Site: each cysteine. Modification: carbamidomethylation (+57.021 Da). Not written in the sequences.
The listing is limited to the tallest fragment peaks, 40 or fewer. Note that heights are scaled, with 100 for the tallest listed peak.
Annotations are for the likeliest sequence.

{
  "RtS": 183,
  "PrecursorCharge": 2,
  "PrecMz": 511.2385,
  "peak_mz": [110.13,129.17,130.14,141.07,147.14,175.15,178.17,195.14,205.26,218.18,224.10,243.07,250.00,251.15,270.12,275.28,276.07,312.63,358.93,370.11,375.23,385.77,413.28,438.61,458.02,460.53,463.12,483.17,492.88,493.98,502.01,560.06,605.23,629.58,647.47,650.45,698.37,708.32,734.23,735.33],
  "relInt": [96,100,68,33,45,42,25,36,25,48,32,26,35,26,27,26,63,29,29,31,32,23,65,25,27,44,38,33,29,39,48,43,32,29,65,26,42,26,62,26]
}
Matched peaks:
y1: 175.15
y2: 276.07
y3: 413.28
y4: 560.06
y5: 647.47
y6: 734.23
b4: 375.23
y6-H2O++: 358.93
b3-H2O: 270.12
precursor-H2O++: 502.01
Imm-H: 110.13
y6 13C: 735.33
Peptide: EGTSSFHTR
ID confidence: 0.99
Theoretical neutral mass: 1020.4625 Da; Mass error: -0.0 ppm; Matched intensity: 38%; Backbone bonds with an ion: 6 of 8; Neutral mass: 1020.462 Da; Order not fixed by the main ion series: E1-T3

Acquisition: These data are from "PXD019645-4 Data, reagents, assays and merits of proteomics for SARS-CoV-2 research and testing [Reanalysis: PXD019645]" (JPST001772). Proteolytic enzyme: trypsin. The mass spectrometer used for acquisition was Orbitrap Fusion Lumos. Low-resolution MS/MS; allow 0.5 m/z on fragment masses.